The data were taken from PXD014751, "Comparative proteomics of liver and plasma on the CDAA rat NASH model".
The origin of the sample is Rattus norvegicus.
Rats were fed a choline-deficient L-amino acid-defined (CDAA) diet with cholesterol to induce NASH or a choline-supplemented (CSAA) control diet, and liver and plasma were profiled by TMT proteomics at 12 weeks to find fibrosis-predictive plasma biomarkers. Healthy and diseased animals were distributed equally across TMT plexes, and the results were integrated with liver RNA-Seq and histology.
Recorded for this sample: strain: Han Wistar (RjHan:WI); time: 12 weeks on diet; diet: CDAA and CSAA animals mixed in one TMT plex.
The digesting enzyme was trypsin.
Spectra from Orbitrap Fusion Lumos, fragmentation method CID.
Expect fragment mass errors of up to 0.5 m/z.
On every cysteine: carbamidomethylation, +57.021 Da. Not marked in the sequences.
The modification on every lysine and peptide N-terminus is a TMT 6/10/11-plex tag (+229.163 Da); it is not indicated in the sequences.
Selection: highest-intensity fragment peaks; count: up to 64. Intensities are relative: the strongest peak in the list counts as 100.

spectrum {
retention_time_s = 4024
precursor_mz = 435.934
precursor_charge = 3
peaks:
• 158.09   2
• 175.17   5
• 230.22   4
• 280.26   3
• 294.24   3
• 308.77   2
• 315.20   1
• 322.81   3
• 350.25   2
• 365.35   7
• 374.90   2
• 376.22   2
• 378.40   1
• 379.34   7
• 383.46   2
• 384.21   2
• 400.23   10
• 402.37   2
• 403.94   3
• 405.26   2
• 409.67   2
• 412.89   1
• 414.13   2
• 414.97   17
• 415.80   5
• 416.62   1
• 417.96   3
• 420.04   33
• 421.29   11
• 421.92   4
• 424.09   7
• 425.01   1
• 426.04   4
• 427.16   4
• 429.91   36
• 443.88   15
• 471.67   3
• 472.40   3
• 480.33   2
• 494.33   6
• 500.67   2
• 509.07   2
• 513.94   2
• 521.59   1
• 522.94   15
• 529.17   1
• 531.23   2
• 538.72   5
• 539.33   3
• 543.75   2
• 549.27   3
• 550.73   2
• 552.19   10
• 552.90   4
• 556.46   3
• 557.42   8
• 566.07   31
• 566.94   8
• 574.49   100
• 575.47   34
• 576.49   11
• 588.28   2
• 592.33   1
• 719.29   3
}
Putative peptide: KGLETGSR - very high, 99%
Elemental formula: C50[13C]8H102N14[15N]2O17
Calculated monoisotopic mass: 1304.7818 Da
Matched intensity: 31%
Cleavages seen: 6 of 7
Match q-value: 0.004
Protein's organism: Rattus norvegicus
Precursor neutral mass: 1304.780 Da
Termini: one end was not made by the enzyme
Peak annotations:
y1: 175.17
y4: 420.04
y5: 549.27
y7: 719.29
b4 2+: 443.88
b5 2+: 494.33
b6 2+: 522.94
b7 2+: 566.07
y1-NH3: 158.09
parent-H2O 3+: 429.91